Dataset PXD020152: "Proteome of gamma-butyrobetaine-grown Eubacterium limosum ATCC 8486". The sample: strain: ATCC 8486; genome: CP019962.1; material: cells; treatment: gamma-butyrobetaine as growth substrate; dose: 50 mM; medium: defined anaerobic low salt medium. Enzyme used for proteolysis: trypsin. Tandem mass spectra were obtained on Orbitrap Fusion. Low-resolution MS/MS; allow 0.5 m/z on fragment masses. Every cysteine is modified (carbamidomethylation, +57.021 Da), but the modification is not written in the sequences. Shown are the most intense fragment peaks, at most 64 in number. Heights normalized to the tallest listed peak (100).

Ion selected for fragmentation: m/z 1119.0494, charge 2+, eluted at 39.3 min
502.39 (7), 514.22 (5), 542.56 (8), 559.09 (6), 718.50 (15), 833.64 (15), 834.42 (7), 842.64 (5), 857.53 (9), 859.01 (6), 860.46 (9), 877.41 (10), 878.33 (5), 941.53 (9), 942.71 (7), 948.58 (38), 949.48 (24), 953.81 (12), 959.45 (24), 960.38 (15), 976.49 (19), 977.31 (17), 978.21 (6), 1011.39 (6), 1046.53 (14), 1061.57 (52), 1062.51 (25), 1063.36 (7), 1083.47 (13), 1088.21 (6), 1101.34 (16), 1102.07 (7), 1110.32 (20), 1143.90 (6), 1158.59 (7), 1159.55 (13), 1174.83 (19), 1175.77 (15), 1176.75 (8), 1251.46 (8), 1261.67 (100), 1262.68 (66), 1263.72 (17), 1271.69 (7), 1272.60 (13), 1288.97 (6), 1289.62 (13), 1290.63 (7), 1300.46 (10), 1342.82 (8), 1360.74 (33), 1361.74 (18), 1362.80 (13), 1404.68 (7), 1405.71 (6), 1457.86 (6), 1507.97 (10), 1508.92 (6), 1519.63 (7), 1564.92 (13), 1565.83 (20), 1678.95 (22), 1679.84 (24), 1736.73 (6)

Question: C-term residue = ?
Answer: Arginine, symbol R.

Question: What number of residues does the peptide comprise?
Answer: Number of residues: 20.

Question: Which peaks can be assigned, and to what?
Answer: 502.39 y4 | 718.50 y6 +TD | 833.64 y7 +D | 948.58 y8 +D | 1061.57 y9 +L | 1174.83 y10 +L | 1261.67 y11 +S | 1360.74 y12 +V | 1507.97 y13 +F | 1564.92 y14 +G | 1678.95 y15 +N | 953.81 y17(2+) +NI | 877.41 b8 | 976.49 b9 +V | 1289.62 b12 +SLL | 1404.68 b13 +D | 1519.63 b14 +D | 1342.82 y12-18 | 860.46 b8-17 | 959.45 b9-17 | 1046.53 b10-17 | 1158.59 b11-18 | 1159.55 b11-17 | 1271.69 b12-18 | 1272.60 b12-17 | 1110.32 precursor-18(2+) | 878.33 b8 M+1 | 949.48 y8 M+1 | 960.38 b9-17 M+1 | 1062.51 y9 M+1 | 1175.77 y10 M+1 | 1262.68 y11 M+1 | 1290.63 b12 M+1 | 1361.74 y12 M+1 | 1405.71 b13 M+1 | 1508.92 y13 M+1 | 1679.84 y15 M+1

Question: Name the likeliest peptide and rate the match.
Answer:
* SDENINGFVSLLDDTDTIIR	99%

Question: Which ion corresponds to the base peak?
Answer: The identity of the m/z 1261.67 peak is y11: the last 11 residues (SLLDDTDTIIR), charge 1+.